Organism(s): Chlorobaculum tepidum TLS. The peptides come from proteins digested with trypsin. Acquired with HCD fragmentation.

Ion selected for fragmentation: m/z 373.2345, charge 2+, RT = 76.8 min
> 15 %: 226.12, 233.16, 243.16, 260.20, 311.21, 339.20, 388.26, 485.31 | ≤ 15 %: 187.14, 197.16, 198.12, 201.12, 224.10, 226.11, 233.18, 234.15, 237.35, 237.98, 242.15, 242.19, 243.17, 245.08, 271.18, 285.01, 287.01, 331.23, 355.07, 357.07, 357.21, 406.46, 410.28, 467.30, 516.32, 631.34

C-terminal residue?
It is lysine (K).

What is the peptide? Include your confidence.
FIPGAIK
Posterior probability: 0.98

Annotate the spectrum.
ion	m/z
int(PGA)	226.12
a2	233.16
int(GAI)	242.15
y2-H2O	242.19
y5 2+	243.16
y2-NH3	243.17
y2	260.20
y3	331.23
int(IPGA)	339.20
y4	388.26
y5	485.31

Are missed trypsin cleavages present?
No site was missed.

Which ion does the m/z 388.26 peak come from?
m/z 388.26: y4, the last 4 residues (GAIK), charge 1+.

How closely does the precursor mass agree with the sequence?
Theoretical m/z = 373.2340, thus error = +1.4 ppm.